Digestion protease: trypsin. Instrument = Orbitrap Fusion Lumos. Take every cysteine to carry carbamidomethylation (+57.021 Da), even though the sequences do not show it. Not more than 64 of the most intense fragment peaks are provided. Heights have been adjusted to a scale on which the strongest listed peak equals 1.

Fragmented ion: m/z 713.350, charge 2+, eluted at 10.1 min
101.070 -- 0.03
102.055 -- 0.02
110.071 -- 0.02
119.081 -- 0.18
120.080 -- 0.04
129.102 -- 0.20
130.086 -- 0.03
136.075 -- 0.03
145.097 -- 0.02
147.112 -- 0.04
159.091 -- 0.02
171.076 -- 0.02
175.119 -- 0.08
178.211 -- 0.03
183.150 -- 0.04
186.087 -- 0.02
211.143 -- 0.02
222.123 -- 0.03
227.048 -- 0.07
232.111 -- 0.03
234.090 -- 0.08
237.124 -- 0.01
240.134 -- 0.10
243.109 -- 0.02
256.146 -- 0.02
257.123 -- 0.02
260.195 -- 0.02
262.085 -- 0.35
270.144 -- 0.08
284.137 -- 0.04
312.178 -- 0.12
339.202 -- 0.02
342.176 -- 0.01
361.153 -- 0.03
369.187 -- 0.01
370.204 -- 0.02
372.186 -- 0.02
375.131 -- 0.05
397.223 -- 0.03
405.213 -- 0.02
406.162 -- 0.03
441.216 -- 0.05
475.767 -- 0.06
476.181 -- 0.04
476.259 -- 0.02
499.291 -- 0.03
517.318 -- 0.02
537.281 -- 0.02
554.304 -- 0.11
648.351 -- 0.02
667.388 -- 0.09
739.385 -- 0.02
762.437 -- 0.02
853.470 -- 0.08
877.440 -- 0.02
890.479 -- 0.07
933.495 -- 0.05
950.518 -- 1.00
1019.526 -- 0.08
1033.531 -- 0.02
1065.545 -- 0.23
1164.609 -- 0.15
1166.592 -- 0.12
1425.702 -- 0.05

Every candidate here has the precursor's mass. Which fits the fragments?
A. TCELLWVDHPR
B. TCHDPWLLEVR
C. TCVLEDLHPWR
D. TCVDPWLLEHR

Selected: D, TCVDPWLLEHR. Matched b and y ions: 4 for A, 3 for B, 5 for C and 13 for D.

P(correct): 0.99
Assigned peaks: y7+ at 950.518 | b2+ at 262.085 | y8+ at 1065.545 | y9+ at 1164.609 | y2+ at 312.178 | y4+ at 554.304 | y5+ at 667.388 | y6+ at 853.470 | y1+ at 175.119 | a2+ at 234.090 | y7++ at 475.767 | parent+ at 1425.702 | y7-NH3+ at 933.495 | int CVD at 375.131 | y3+ at 441.216 | int PW at 284.137 | b4+ at 476.181 | b3+ at 361.153 | int PWL at 397.223 | imm(H) at 110.071 | imm(W) at 159.091 | int PW-CO at 256.146 | imm(E) at 102.055 | y4-NH3+ at 537.281